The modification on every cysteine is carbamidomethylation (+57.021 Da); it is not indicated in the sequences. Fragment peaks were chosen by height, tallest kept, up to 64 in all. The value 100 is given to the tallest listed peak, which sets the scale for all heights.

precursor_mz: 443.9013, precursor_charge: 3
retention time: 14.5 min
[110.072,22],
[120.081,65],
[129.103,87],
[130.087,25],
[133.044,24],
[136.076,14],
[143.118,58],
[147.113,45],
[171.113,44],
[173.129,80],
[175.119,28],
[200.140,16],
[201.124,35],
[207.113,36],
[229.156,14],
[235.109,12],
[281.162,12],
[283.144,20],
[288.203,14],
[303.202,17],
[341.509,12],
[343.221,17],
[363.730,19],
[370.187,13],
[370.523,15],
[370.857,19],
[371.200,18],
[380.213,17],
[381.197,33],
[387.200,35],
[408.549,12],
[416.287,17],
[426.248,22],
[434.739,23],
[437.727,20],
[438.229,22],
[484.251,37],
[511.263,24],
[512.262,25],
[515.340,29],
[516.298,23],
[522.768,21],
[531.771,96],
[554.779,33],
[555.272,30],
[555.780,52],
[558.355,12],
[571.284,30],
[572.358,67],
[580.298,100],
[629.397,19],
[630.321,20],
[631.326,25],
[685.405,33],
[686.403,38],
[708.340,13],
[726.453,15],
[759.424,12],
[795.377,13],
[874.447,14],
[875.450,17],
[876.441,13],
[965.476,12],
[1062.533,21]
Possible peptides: {"VAPPGLSHSPRPD": "99%"}
Elemental formula: C58H92N18O18
Calculated monoisotopic mass: 1328.6837 Da
Explained intensity: 30%
Bond coverage: 8 of 12
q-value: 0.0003
Labelled peaks: Imm-H at 110.072, a2 at 143.118, b2 at 171.113, b8 2+ at 380.213, y3 at 387.200, prec-NH3 3+ at 438.229, y4 at 484.251, y10-H2O 2+ at 522.768, y10 2+ at 531.771, y5 at 571.284, y11 2+ at 580.298, y6 at 708.340, b8 at 759.424, y7 at 795.377, y9 at 965.476, y10 at 1062.533

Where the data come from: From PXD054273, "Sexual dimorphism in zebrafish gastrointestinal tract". organism=Danio rerio. Sample details: material: gastrointestinal tract. Proteolytic enzyme: trypsin. MS instrument: Q Exactive HF | fragmentation: HCD.